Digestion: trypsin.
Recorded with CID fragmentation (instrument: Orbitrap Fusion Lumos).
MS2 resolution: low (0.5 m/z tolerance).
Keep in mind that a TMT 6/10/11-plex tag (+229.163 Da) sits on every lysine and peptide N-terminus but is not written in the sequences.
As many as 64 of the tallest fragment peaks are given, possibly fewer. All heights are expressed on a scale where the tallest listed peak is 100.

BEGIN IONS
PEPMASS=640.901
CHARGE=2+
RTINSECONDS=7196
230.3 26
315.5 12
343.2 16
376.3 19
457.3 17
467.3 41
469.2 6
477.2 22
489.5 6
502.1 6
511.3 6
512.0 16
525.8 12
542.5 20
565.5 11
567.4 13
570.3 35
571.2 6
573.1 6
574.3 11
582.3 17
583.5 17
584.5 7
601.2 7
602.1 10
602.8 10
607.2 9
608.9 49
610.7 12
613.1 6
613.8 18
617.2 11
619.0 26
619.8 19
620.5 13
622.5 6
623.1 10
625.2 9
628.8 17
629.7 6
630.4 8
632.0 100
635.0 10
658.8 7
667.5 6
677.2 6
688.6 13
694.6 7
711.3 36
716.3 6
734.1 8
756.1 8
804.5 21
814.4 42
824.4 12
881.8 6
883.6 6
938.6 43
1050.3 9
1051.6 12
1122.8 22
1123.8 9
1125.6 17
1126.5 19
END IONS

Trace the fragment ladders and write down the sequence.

The neutral mass of the precursor (m/z 640.901, 2+) is 1279.787 Da.

y ladder, read from the C-terminal end, beginning with water plus a proton (19.018):
y1 376.3: +357.3 = K(+229.16)
y2 477.2: +100.9 = T
y ion 711.3: +234.1 = an open gap
y ion 824.4: +113.1 = L/I
y ion 938.6: +114.2 = N
From the final y ion to the full peptide (MH+): 342.2 = L/I with the terminal +229.16

b ions: N-terminus first, starting mass one proton (1.007):
b1 343.2: +342.2 = L/I with the terminal +229.16
b2 457.3: +114.1 = N
b3 570.3: +113.0 = L/I
b ion 804.5: +234.2 = an open gap
From the last b ion to the whole peptide (MH+ - H2O): 458.3 = a gap that may be K(+229.16) + T (this step gives no order)

Putting the steps together: LNL<gap 234.2>TK. This is not a full sequence. Read L as L or I.

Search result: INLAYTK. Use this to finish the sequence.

AY weighs 234.100, for the gap of 234.2.
The whole peptide comes to 1279.791 Da, against 1279.787 measured.

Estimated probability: 90%
Explained peaks: 376.3 [y1 +K], 477.2 [y2 +T], 711.3 [y4 +AY], 824.4 [y5 +L], 938.6 [y6 +N], 343.2 [b1 +I], 457.3 [b2 +N], 570.3 [b3 +L], 804.5 [b5 +AY], 632.0 [parent-H2O++], 571.2 [b3 iso1]